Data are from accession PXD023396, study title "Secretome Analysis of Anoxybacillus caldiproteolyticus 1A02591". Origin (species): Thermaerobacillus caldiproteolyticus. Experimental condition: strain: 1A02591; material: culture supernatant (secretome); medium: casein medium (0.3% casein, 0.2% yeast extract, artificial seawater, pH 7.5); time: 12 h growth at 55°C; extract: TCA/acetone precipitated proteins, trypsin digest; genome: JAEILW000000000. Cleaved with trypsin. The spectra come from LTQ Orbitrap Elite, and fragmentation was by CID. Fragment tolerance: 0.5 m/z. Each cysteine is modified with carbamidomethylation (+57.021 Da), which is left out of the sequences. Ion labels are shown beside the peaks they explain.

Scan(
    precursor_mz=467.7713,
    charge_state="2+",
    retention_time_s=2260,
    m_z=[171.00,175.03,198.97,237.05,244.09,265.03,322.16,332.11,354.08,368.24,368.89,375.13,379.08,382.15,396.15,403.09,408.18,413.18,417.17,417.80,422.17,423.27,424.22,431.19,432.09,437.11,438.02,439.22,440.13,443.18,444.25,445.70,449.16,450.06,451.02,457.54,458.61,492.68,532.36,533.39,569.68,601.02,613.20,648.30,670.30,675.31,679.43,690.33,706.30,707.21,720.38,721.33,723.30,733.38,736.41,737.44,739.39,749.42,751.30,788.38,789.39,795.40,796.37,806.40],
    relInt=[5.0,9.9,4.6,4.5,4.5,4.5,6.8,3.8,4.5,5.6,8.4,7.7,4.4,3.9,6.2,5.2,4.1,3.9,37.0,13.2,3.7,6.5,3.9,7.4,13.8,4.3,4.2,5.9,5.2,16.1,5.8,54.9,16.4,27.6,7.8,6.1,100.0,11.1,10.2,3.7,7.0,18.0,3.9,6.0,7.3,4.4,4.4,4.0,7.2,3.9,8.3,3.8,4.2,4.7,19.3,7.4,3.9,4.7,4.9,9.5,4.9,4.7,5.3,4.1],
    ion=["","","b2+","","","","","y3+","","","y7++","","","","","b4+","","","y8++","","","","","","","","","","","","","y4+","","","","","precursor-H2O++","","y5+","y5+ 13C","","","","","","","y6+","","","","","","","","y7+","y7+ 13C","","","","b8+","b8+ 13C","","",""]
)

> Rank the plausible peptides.
TPGFSIGKK 0.99

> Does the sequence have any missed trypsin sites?
1; cleavage was missed after K8.

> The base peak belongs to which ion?
m/z 458.61 is labelled precursor-H2O++, which refers to the whole peptide after loss of water.